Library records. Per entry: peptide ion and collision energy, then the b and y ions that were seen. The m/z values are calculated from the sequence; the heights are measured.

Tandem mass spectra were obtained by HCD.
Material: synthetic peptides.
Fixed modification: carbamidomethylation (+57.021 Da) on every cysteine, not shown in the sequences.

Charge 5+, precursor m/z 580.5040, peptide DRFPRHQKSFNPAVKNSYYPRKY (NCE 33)
peak 182.081 I=214 y1
peak 272.135 I=36 b2
peak 282.169 I=95 y4²⁺
peak 310.176 I=59 y2
peak 336.682 I=48 b5²⁺
peak 355.862 I=12 b8³⁺
peak 363.700 I=48 y5²⁺
peak 384.872 I=36 b9³⁺
peak 405.212 I=71 b6²⁺
peak 433.895 I=59 b10³⁺
peak 445.232 I=36 y6²⁺
peak 469.241 I=107 b7²⁺
peak 471.909 I=119 b11³⁺
peak 488.748 I=24 y7²⁺
peak 495.933 I=178 y12³⁺
peak 504.260 I=202 b12³⁺
peak 516.257 I=24 b4
peak 527.939 I=202 b13³⁺
peak 533.289 I=119 b8²⁺
peak 545.769 I=59 y8²⁺
peak 560.962 I=48 b14³⁺
peak 563.330 I=999 y4
peak 576.805 I=48 b9²⁺
peak 603.660 I=24 b15³⁺
peak 609.817 I=178 y9²⁺
peak 641.675 I=59 b16³⁺
peak 650.339 I=357 b10²⁺
peak 659.351 I=250 y10²⁺
peak 670.685 I=48 b17³⁺
peak 672.358 I=48 b5
peak 694.870 I=95 y11²⁺
peak 697.365 I=36 y17³⁺
peak 707.360 I=500 b11²⁺
peak 725.040 I=24 b18³⁺
peak 726.393 I=345 y5
peak 743.396 I=309 y12²⁺
peak 791.405 I=119 b13²⁺
peak 800.418 I=24 y13²⁺
peak 827.436 I=71 y20³⁺
peak 840.940 I=131 b14²⁺
peak 889.457 I=107 y6
peak 904.987 I=24 b15²⁺
peak 976.489 I=107 y7
peak 1090.532 I=131 y8
peak 1218.627 I=24 y9

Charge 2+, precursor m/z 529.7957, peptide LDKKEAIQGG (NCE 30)
peak 133.061 I=380 y2
peak 229.118 I=350 b2
peak 261.119 I=559 y3
peak 399.740 I=130 b7²⁺
peak 415.740 I=999 y8²⁺
peak 463.769 I=619 b8²⁺
peak 473.254 I=500 y9²⁺
peak 485.308 I=110 b4
peak 492.280 I=170 b9²⁺
peak 614.351 I=130 b5
peak 685.388 I=480 b6
peak 702.378 I=270 y7
peak 798.472 I=689 b7
peak 830.473 I=190 y8
peak 926.531 I=160 b8
peak 945.500 I=170 y9

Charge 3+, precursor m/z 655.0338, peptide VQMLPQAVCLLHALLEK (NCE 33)
peak 147.113 I=90 y1
peak 228.134 I=999 b2
peak 276.155 I=90 y2
peak 355.713 I=20 y6²⁺
peak 359.175 I=360 b3
peak 389.239 I=110 y3
peak 472.259 I=40 b4
peak 502.324 I=60 y4
peak 548.813 I=30 y9²⁺
peak 573.361 I=90 y5
peak 633.866 I=40 y11²⁺
peak 697.895 I=60 y12²⁺
peak 710.420 I=160 y6
peak 746.421 I=969 y13²⁺
peak 802.963 I=90 y14²⁺
peak 823.504 I=80 y7
peak 868.484 I=40 y15²⁺
peak 936.588 I=60 y8
peak 1096.618 I=180 y9
peak 1195.687 I=100 y10
peak 1266.724 I=150 y11
peak 1394.782 I=20 y12
peak 1491.835 I=50 y13

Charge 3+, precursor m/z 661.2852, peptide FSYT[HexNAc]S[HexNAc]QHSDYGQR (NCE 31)
peak 235.108 I=200 b2
peak 360.199 I=190 y3
peak 398.171 I=30 b3
peak 431.694 I=50 y7²⁺
peak 523.262 I=999 y4
peak 638.289 I=190 y5
peak 725.321 I=549 y6
peak 862.380 I=759 y7
peak 990.439 I=280 y8

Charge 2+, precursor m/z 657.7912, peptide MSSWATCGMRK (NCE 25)
peak 147.113 I=60 y1
peak 219.080 I=170 b2
peak 303.214 I=50 y2
peak 306.112 I=70 b3
peak 491.276 I=70 y4
peak 505.239 I=380 y8²⁺
peak 548.755 I=909 y9²⁺
peak 563.228 I=60 b5
peak 584.738 I=60 b10²⁺
peak 592.271 I=420 y10²⁺
peak 651.307 I=350 y5
peak 752.354 I=729 y6
peak 823.391 I=999 y7
peak 1009.471 I=250 y8
peak 1096.503 I=260 y9
peak 1168.470 I=70 b10

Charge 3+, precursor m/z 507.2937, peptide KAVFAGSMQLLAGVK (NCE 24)
peak 147.113 I=130 y1
peak 244.166 I=30 y5²⁺
peak 246.181 I=30 y2
peak 259.160 I=20 b5²⁺
peak 299.208 I=70 b3
peak 300.708 I=60 y6²⁺
peak 303.203 I=180 y3
peak 331.187 I=60 b7²⁺
peak 364.737 I=70 y7²⁺
peak 374.240 I=370 y4
peak 396.707 I=30 b8²⁺
peak 430.257 I=120 y8²⁺
peak 446.276 I=100 b4
peak 460.737 I=90 b9²⁺
peak 473.773 I=10 y9²⁺
peak 487.324 I=719 y5
peak 517.313 I=110 b5
peak 573.821 I=10 b11²⁺
peak 574.335 I=240 b6
peak 600.408 I=999 y6
peak 637.850 I=30 b13²⁺
peak 661.367 I=879 b7
peak 728.466 I=749 y7
peak 792.407 I=300 b8
peak 859.507 I=100 y8
peak 920.466 I=310 b9
peak 946.539 I=10 y9
peak 1003.560 I=30 y10
peak 1033.550 I=100 b10

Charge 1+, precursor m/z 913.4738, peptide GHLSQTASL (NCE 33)
peak 195.088 I=999 b2
peak 219.134 I=40 y2
peak 308.172 I=749 b3
peak 395.204 I=230 b4
peak 523.262 I=140 b5
peak 606.309 I=140 y6
peak 624.310 I=120 b6
peak 695.347 I=140 b7
peak 782.379 I=50 b8